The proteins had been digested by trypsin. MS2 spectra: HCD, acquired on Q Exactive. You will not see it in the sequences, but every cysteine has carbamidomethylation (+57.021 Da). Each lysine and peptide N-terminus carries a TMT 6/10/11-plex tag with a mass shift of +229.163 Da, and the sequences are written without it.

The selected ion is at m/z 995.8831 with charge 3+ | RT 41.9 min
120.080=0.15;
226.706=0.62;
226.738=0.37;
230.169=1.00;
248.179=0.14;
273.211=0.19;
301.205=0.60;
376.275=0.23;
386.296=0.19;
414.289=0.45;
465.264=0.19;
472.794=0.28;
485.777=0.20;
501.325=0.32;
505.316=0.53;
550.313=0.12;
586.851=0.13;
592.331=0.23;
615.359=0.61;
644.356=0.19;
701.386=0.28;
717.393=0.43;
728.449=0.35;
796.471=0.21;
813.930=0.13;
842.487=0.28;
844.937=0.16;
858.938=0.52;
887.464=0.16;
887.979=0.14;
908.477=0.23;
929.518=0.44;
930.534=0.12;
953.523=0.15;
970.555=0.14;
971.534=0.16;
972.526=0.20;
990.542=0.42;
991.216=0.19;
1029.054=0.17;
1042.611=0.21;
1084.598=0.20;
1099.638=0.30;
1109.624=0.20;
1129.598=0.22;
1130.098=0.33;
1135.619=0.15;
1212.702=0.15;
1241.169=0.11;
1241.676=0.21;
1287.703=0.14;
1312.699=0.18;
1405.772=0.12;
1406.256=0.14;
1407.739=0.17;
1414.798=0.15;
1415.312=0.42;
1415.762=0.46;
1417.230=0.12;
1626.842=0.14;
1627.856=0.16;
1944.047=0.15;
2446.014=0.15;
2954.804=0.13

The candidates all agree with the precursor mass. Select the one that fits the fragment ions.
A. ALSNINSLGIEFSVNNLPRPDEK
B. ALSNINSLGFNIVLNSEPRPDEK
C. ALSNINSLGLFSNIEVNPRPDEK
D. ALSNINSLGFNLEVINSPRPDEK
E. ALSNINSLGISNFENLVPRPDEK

Choice C (ALSNINSLGLFSNIEVNPRPDEK).

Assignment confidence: secure, 99%
Ions assigned:
- 230.169: intact tag
- 615.359: b4
- 301.205: b1
- 505.316: y2
- 414.289: b2
- 929.518: b7
- 717.393: y4
- 728.449: b5
- 1130.098: y18 2+ isotope
- 501.325: b3
- 1099.638: b9
- 842.487: b6
- 376.275: y1
- 592.331: y8 2+
- 1129.598: y18 2+
- 1241.676: b21 2+ isotope
- 1042.611: b8
- 1084.598: y7
- 972.526: y15 2+
- 485.777: y6 2+
- 273.211: a1
- 386.296: a2
- 1312.699: y9
- 1029.054: y16 2+
- 887.464: y13 2+
- 1627.856: y12 isotope
- 1944.047: y15
- 120.080: immonium F
- 953.523: y6-NH3
- 1212.702: b10
- 970.555: y6
- 887.979: y13 2+ isotope
- 1626.842: y12
- 813.930: y12 2+
- 930.534: b7 isotope
- 1241.169: b21 2+